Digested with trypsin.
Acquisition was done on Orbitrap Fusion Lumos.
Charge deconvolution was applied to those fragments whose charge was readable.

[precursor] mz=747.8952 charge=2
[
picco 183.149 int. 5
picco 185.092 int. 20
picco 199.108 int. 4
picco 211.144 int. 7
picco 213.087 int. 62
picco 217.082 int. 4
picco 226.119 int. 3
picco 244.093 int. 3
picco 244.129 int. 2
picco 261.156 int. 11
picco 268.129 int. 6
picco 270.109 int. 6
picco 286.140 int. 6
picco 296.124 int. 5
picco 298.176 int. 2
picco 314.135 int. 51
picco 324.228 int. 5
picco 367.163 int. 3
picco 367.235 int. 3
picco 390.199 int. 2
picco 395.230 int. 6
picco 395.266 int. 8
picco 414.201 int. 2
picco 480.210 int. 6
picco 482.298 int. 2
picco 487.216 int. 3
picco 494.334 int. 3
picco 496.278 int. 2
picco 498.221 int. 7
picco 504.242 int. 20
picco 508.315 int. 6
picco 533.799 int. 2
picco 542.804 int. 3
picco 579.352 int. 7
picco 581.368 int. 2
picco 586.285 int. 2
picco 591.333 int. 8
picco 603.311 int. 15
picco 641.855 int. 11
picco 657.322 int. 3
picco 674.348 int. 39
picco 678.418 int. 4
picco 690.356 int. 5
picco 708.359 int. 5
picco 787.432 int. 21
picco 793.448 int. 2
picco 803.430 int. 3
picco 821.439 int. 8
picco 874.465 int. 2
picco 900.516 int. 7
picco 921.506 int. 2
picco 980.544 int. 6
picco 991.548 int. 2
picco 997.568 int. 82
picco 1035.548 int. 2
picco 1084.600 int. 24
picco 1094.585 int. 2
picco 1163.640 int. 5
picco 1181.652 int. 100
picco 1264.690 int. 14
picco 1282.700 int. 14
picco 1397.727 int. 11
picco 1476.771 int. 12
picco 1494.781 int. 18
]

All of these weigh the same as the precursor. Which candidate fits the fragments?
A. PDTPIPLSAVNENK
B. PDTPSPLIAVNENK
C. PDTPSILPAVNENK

B. Totals of matched b and y ions: 17 for A, 21 for B and 18 for C.

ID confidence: 99%
Ion assignments: 261.156 is y2, 390.199 is y3, 504.242 is y4, 603.311 is y5, 674.348 is y6, 787.432 is y7, 900.516 is y8, 997.568 is y9, 1084.600 is y10, 542.804 is y10++, 1181.652 is y11, 591.333 is y11++, 1282.700 is y12, 641.855 is y12++, 1397.727 is y13, 213.087 is b2, 314.135 is b3, 498.221 is b5, 708.359 is b7, 821.439 is b8, 991.548 is b10, 244.129 is y2-NH3, 487.216 is y4-NH3, 586.285 is y5-NH3, 657.322 is y6-NH3, 980.544 is y9-NH3, 533.799 is y10-H2O++, 1163.640 is y11-H2O, 1264.690 is y12-H2O, 296.124 is b3-H2O, 480.210 is b5-H2O, 803.430 is b8-H2O, 874.465 is b9-H2O, 185.092 is a2, 286.140 is a3, 793.448 is a8, 1494.781 is precursor, 183.149 is int(PL-CO), 199.108 is int(TP), 211.144 is int(PL), 217.082 is int(DT), 244.093 is int(NE), 298.176 is int(SPL), 324.228 is int(PLI), 395.230 is int(PSPL), 395.266 is int(PLIA), 414.201 is int(AVNE), 494.334 is int(PLIAV), 508.315 is int(PSPLI), 579.352 is int(PSPLIA)